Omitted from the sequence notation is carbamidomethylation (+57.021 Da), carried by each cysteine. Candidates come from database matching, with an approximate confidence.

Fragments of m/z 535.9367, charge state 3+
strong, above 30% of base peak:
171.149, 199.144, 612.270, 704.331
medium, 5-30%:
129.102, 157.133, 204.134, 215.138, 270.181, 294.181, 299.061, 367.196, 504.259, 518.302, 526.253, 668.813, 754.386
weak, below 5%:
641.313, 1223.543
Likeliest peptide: VVAIDGCHLHHYGK
Confidence in the match: 0.55
Other possibilities: VVAIGDCHLHHYGK, probability 0.35
The fragments do not clearly separate these candidates.
Peak identities (top candidate): 204.134 -> y_2; 367.196 -> y_3; 504.259 -> y_4; 641.313 -> y_5; 1223.543 -> y_10; 612.270 -> y_10²⁺; 668.813 -> y_11²⁺; 704.331 -> y_12²⁺; 199.144 -> b_2; 270.181 -> b_3; 129.102 -> y_1-H2O; 171.149 -> a_2

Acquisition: Organism(s): Pseudomonas putida KT2440. The sample: strain: PaW85 (KT2440 isogenic); material: whole cells; genotype: truA deletion; medium: M9 glucose + casamino acids; time: mid-log phase. The protein sample was treated with trypsin for digestion. Instrument for these spectra: LTQ Orbitrap XL.